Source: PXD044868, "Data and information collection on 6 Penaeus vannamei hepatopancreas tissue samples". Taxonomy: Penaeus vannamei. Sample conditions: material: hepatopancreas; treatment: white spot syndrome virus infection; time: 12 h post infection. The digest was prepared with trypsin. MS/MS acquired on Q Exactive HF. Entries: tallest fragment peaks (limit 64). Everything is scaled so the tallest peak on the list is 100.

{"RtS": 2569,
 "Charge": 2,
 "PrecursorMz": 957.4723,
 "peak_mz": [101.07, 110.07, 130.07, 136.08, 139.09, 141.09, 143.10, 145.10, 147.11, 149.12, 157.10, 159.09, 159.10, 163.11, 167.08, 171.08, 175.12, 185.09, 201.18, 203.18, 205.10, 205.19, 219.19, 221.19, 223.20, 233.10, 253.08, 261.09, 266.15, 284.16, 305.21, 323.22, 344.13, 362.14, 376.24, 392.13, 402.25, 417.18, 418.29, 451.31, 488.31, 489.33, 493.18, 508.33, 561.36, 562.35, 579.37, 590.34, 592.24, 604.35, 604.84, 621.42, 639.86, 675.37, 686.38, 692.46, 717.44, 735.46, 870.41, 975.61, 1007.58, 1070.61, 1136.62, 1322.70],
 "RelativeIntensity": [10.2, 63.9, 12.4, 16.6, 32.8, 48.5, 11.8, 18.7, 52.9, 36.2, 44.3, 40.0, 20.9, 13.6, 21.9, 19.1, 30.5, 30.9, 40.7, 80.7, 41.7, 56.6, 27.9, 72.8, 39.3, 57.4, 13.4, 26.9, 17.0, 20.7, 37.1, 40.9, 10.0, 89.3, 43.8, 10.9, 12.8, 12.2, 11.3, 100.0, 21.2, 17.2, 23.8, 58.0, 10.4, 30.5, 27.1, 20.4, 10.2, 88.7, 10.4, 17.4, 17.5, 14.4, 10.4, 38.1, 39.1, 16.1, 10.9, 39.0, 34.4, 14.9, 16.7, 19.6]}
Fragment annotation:
451.31 → y1
362.14 → b3
508.33 → y2
233.10 → b2
205.10 → a2
159.09 → immonium W
1007.58 → y7
493.18 → b4
1322.70 → y9
621.42 → y3
1136.62 → y8
735.46 → y4
392.13 → MEM internal
101.07 → immonium Q
592.24 → b5
344.13 → b3-H2O
Rank 1: TMEMVWEGSQNLGK[iTRAQ8plex] (almost certain)
Modified residues: an iTRAQ 8-plex tag on K14; Theoretical neutral mass: 1912.9330 Da; Explained intensity: 28%; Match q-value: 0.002; Source protein: Alpha-mannosidase (C7M84_021358, A0A3R7QZR3); Neutral mass: 1912.930 Da